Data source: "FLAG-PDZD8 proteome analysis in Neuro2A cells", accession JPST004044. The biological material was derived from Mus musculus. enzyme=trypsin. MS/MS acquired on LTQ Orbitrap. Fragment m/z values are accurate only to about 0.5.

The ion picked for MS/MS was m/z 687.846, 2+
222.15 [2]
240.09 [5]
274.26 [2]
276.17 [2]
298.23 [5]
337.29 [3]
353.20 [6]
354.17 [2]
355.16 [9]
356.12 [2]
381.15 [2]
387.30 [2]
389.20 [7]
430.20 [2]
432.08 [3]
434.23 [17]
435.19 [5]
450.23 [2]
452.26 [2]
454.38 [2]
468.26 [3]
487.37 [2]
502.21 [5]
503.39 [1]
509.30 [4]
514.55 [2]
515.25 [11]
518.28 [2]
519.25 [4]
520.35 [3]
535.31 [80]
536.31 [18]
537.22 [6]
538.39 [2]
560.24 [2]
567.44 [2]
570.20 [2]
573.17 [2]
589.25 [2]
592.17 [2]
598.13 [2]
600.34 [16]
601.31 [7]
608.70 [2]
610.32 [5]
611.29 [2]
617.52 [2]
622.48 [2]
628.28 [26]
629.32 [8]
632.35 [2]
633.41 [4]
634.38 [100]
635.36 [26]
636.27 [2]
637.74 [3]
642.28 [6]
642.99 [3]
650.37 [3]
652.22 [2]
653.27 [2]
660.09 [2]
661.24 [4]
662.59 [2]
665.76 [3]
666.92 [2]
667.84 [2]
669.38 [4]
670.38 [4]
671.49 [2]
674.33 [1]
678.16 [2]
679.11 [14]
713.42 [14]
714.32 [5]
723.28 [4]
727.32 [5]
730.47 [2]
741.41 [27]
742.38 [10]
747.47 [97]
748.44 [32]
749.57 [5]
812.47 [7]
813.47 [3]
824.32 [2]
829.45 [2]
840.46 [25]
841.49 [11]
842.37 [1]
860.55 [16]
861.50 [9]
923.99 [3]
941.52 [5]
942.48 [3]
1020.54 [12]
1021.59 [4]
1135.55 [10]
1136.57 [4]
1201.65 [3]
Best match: [Gln->pyro-Glu]-QKDC[Carbamidomethyl]IIVTC[Carbamidomethyl]VR
Probability correct: 99%
Lower-ranked matches: n/a
Modified residues: cyclisation to pyroglutamate on the N-terminus, carbamidomethylation on C4 and carbamidomethylation on C9; Elemental formula: C57H99N17O18S2; Theoretical neutral mass: 1373.6795 Da; Species: Mus musculus; Precursor neutral mass: 1373.677 Da; Order not fixed by the main ion series: Q1-K2, V10-R11
Fragment matches: 634.38 [y5], 747.47 [y6], 535.31 [y4], 748.44 [y6 isotope], 741.41 [b6], 628.28 [b5], 635.36 [y5 isotope], 840.46 [b7], 536.31 [y4 isotope], 434.23 [y3], 600.34 [a5], 860.55 [y7], 679.11 [prec-H2O++], 713.42 [a6], 1020.54 [y8], 841.49 [b7 isotope], 515.25 [b4], 1135.55 [y9], 742.38 [b6 isotope], 355.16 [b3], 861.50 [y7 isotope], 629.32 [b5 isotope], 812.47 [a7], 435.19 [y3 isotope], 240.09 [b2], 941.52 [b8], 610.32 [b5-H2O], 1021.59 [y8 isotope], 1136.57 [y9 isotope], 723.28 [b6-H2O], 942.48 [b8 isotope], 337.29 [b3-H2O], 274.26 [y2], 356.12 [b3 isotope]